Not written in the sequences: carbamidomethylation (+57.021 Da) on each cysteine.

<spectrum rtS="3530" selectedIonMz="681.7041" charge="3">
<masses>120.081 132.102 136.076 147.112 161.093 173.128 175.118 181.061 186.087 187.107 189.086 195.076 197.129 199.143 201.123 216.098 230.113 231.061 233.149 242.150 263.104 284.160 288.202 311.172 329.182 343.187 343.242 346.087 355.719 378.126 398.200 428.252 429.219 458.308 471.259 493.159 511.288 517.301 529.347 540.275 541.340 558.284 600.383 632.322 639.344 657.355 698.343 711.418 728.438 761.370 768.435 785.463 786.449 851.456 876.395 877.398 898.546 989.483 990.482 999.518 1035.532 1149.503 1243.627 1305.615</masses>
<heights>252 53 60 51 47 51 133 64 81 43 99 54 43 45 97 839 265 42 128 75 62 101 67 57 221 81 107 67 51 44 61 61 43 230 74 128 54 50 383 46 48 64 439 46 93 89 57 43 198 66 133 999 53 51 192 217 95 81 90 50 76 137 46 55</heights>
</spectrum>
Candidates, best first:
#1 LGSAIVVVSDLIDEDSSPVK, probability 90%
Modifications: none; Calculated mass: 2042.0783 Da; Cleavages seen: 8 of 19; Protein match: Lactoylglutathione lyase glyoxalase I family (OLEA9_A080498, A0A8S0QBF4); Residues: 72-91; Precursor neutral mass: 2042.090 Da; Order not shown by the fragments: L1-A4, I5-V6, V7-L11, S16-V19
Peak labels: 147.11: y1 | 311.17: b4-18 | 329.18: b4 | 517.30: y5 | 541.34: b6 | 632.32: y6 | 761.37: y7 | 876.40: y8 | 989.48: y9 | 990.48: y9+i

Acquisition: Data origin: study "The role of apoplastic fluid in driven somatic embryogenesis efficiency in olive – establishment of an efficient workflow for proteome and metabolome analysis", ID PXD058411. The material is from Olea europaea subsp. europaea. Sample details: strain: cultivar Galega vulgar, embryogenic line; material: conditioned culture medium (secretome). Protein cleavage by trypsin. Spectra from Orbitrap Exploris 240.